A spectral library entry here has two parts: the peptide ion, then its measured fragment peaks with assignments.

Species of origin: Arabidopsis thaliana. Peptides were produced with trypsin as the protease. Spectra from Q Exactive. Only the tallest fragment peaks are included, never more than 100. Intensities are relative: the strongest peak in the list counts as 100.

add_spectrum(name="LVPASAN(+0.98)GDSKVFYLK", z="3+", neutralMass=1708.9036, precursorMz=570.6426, peak_list=[(436.788,14),(442.767,24,"y7^2"),(499.921,48),(528.795,8,"y9^2"),(586.308,32,"y10^2"),(616.270,28),(621.821,16,"y11^2"),(665.341,34,"y12^2"),(669.400,20,"y5"),(700.859,29,"y13^2"),(729.351,44),(749.380,31,"y14^2"),(828.420,28),(842.442,22),(957.463,100),(1171.604,54,"y10")])
P(correct): 99%